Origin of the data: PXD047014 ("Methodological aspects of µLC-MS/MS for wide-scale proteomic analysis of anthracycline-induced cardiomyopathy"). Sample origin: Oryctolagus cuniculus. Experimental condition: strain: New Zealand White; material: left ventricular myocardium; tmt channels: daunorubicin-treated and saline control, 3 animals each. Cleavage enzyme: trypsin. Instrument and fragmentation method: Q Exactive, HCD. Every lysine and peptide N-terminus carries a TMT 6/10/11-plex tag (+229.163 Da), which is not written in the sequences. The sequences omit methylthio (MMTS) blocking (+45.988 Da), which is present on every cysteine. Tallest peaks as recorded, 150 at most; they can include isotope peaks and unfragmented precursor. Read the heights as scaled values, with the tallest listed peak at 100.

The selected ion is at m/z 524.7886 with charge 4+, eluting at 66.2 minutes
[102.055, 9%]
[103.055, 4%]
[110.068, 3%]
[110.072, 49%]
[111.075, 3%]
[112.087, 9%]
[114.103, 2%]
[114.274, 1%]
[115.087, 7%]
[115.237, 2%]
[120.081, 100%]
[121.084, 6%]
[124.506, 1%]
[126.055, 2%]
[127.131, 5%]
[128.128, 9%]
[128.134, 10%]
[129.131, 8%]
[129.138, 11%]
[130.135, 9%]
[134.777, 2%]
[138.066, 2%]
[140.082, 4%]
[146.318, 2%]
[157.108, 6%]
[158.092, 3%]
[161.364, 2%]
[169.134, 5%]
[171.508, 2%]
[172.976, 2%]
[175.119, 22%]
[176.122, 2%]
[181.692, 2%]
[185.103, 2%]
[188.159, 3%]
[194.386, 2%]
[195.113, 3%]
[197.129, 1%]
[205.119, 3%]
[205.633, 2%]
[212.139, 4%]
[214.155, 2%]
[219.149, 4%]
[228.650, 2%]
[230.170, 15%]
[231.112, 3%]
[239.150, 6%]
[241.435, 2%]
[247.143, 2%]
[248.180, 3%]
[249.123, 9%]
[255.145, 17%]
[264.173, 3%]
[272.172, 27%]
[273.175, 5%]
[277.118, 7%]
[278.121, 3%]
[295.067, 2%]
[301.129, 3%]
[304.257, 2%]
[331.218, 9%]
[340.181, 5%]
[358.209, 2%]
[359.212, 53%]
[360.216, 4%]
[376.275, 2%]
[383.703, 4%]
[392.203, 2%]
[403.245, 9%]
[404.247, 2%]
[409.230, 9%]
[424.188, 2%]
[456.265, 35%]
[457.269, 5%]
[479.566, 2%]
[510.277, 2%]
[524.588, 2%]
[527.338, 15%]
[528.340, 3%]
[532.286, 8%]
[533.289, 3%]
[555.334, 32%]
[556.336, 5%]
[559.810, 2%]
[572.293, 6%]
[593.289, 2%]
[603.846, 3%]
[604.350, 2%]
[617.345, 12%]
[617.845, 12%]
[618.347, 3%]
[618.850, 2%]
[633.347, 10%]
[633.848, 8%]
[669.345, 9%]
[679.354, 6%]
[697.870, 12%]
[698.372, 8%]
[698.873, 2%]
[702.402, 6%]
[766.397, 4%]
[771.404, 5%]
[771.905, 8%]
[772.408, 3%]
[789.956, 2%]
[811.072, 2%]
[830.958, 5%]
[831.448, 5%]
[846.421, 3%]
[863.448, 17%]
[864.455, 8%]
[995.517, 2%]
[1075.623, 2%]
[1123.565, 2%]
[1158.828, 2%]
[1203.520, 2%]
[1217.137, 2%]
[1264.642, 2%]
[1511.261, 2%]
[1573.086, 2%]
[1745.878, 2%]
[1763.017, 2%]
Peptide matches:
1) EPVFEFVRPPPYHPR (confidence 99%)
Calculated mass: 2095.1206 Da
Mass error: +2.2 ppm
Explained intensity: 84%
Cleavages seen: 14 of 14
Species: Oryctolagus cuniculus
Neutral mass: 2095.125 Da
Order taken from the database: none
Identified fragments:
102.055 → Imm-E
110.072 → Imm-H
111.075 → Imm-H 13C
112.087 → Imm-R-NH3
120.081 → Imm-F
121.084 → Imm-F 13C
127.131 → reporter ion
128.128 → reporter ion
128.134 → reporter ion
129.131 → reporter ion
129.138 → reporter ion
130.135 → reporter ion
157.108 → y1-H2O
158.092 → y1-NH3
169.134 → internal PV-CO
175.119 → y1
176.122 → y1 13C
195.113 → internal PP
197.129 → internal PV
205.119 → y3++
219.149 → internal VF-CO
230.170 → tag ion
247.143 → internal VF
249.123 → internal FE-CO
255.145 → y2-NH3
272.172 → y2
273.175 → y2 13C
277.118 → internal FE
278.121 → internal FE 13C
301.129 → internal YH
331.218 → a1
359.212 → b1
360.216 → b1 13C
383.703 → y6++
392.203 → y3-NH3
403.245 → internal FVR
404.247 → internal FVR 13C
409.230 → y3
424.188 → internal FEF
456.265 → b2
457.269 → b2 13C
510.277 → y8++
527.338 → a3
528.340 → a3 13C
532.286 → internal EFVR
533.289 → internal EFVR 13C
555.334 → b3
556.336 → b3 13C
559.810 → y9++
572.293 → y4
617.345 → b8++
617.845 → b8++ 13C
618.347 → b8++ 13C2
618.850 → b8++ 13C3
633.347 → y10++
633.848 → y10++ 13C
669.345 → y5
697.870 → y11++
698.372 → y11++ 13C
698.873 → y11++ 13C2
702.402 → b4
766.397 → y6
771.404 → y12++
771.905 → y12++ 13C
772.408 → y12++ 13C2
831.448 → b5
846.421 → y7-NH3
863.448 → y7
864.455 → y7 13C